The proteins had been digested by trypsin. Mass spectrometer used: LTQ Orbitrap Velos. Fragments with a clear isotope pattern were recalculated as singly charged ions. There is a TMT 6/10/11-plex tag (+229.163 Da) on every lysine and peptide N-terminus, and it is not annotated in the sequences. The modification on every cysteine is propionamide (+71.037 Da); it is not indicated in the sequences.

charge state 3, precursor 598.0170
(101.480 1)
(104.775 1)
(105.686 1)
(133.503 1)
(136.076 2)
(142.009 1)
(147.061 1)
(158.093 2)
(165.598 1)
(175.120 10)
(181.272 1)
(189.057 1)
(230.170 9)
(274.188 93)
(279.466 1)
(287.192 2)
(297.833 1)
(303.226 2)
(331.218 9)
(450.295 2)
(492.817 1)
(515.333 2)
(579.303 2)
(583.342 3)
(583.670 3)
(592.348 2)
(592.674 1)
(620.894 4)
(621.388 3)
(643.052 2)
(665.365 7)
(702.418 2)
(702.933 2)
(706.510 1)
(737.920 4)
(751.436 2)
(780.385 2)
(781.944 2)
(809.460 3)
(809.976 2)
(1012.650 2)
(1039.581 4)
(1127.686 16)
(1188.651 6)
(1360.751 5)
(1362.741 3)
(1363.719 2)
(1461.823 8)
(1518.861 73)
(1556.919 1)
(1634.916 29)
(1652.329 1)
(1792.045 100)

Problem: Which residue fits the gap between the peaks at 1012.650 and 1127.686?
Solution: The peaks are 115.036 apart, matching aspartate (D) with residue mass 115.027.

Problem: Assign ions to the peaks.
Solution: 175.120 = y1 +R; 274.188 = y2 +V; 665.365 = y5 +LYD; 780.385 = y6 +D; 1461.823 = y10; 331.218 = b1 +T; 450.295 = b4++ +PNK; 1012.650 = b5 +I; 1127.686 = b6 +D; 620.894 = b7++ +L; 702.418 = b8++ +Y; 1518.861 = b9 +D; 809.460 = b10++ +V; 158.093 = y1-NH3; 303.226 = a1; 592.348 = parent-NH3+++; 1792.045 = parent; 136.076 = imm. Y; 230.170 = tag ion

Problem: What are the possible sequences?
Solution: {"TPNKIDLYDVR": 0.99}

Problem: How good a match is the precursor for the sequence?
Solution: The error is -0.3 ppm, given a calculated m/z of 598.0172.

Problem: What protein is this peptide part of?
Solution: Voltage-dependent calcium channel subunit alpha-2/delta-1 (Cacna2d1, O08532), residues 229 to 239.

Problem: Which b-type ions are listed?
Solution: b1, b4, b5, b6, b7, b8, b9 and b10.